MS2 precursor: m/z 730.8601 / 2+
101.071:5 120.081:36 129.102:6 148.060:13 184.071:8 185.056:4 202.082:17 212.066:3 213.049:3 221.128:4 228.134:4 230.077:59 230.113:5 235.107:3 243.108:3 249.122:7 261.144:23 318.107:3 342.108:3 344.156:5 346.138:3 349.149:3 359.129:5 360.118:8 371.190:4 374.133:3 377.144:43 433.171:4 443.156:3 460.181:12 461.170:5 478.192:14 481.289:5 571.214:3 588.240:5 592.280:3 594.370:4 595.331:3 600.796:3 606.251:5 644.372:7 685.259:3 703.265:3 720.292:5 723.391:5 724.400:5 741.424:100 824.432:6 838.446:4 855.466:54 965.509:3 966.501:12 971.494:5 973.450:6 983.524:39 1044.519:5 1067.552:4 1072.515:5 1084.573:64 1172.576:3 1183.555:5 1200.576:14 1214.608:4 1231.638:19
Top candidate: NDFTQNPRVQLE
Estimated confidence: 0.99
Mods: none; Chemical formula: C62H97N19O22; Theoretical neutral mass: 1459.7056 Da; Error: +0.1 ppm; Matched intensity: 90%; Bonds covered: 10 of 11; Organism: Homo sapiens; Precursor neutral mass: 1459.706 Da; Cleavage: one end was not made by the enzyme; Order not fixed by the main ion series: N1-D2
Assigned peaks:
ion	m/z
y_1	148.060
y_2	261.144
y_5	644.372
y_6	741.424
y_7	855.466
y_8	983.524
y_9	1084.573
y_10	1231.638
b_2	230.077
b_3	377.144
b_4	478.192
b_5	606.251
b_6	720.292
b_8	973.450
b_9	1072.515
b_10	1200.576
b_10 2+	600.796
y_3-H2O	371.190
y_6-NH3	724.400
y_7-NH3	838.446
y_8-H2O	965.509
y_8-NH3	966.501
y_9-NH3	1067.552
y_10-NH3	1214.608
b_2-H2O	212.066
b_2-NH3	213.049
b_3-NH3	360.118
b_4-H2O	460.181
b_4-NH3	461.170
b_5-H2O	588.240
b_6-NH3	703.265
b_10-NH3	1183.555
b_10-NH3 2+	592.280
a_2	202.082
a_3	349.149
a_9	1044.519
a_10	1172.576
FT-CO internal	221.128
VQ internal	228.134
TQ internal	230.113
QN internal	243.108
FT internal	249.122
TQN internal	344.156
PRVQ internal	481.289
PRVQL internal	594.370
Q immonium	101.071
F immonium	120.081

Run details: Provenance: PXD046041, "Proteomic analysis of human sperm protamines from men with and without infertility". The sample under study is from Homo sapiens. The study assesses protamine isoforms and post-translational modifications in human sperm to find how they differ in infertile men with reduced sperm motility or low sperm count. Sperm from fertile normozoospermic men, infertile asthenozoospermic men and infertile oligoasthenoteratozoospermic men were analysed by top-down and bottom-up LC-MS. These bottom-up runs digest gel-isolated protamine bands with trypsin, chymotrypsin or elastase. Experimental condition: material: sperm; extract: acid-extracted protamines, gel bands of protamine 1 and 2. Proteolysis: trypsin. The instrument was Orbitrap Fusion Lumos.